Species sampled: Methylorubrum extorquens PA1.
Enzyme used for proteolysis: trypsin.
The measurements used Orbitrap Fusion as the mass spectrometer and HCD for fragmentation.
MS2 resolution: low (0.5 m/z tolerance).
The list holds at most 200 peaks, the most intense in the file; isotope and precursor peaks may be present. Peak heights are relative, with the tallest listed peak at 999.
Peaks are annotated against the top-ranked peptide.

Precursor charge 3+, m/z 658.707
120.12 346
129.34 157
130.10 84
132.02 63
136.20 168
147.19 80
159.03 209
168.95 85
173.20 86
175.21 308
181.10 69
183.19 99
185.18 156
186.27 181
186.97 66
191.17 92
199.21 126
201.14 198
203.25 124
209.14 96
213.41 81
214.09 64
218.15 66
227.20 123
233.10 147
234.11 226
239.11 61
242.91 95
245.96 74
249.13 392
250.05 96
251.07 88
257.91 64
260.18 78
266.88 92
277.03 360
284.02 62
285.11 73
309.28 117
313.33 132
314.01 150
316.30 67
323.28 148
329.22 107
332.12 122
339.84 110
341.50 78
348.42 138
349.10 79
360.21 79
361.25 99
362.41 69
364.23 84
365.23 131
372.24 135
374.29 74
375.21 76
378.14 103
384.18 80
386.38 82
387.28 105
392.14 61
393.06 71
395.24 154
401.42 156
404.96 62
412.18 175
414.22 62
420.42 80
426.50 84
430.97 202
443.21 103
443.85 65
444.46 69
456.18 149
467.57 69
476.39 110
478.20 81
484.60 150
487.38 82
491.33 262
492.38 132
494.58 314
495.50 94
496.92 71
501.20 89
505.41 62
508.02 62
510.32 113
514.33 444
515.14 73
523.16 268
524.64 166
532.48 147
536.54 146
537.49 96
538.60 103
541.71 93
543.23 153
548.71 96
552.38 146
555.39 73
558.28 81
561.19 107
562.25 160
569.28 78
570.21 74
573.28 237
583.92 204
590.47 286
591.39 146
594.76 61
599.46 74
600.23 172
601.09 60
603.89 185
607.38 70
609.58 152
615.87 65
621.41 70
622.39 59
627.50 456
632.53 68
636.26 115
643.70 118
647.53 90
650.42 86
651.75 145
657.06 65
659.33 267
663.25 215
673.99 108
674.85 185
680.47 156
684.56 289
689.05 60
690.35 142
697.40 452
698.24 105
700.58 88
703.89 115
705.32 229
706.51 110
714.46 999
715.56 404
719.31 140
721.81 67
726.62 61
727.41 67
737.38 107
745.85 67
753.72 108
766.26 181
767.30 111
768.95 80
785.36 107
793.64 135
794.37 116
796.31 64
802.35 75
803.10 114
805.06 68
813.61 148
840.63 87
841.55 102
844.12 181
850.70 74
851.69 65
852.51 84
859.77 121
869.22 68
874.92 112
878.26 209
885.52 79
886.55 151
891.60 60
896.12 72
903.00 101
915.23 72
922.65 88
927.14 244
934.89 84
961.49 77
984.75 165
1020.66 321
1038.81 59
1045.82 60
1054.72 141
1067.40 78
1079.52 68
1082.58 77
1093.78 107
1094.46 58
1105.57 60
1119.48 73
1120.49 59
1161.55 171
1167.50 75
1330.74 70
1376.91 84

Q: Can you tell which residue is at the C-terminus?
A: Arginine, i.e. R.

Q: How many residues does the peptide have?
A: Peptide length = 18 residues.

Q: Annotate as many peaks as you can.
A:
175.21 → y1 +R
401.42 → y3 +LL
514.33 → y4 +I
627.50 → y5 +I
714.46 → y6 +S
813.61 → y7 +V
277.03 → b2 +YI
1161.55 → b11
844.12 → b16++
697.40 → y6-NH3
249.13 → a2
515.14 → y4 isotope
698.24 → y6-NH3 isotope
715.56 → y6 isotope

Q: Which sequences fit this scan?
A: {"YIAQLESGQGNVSIILLR": "99%"}

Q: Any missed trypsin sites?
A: There are none.

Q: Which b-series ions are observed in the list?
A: b2, b11 and b16.

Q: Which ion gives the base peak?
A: The signal at m/z 714.46 is annotated y6: the last 6 residues (SIILLR), charge 1+.

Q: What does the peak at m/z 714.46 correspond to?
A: The peak at m/z 714.46 is y6: the last 6 residues (SIILLR), charge 1+.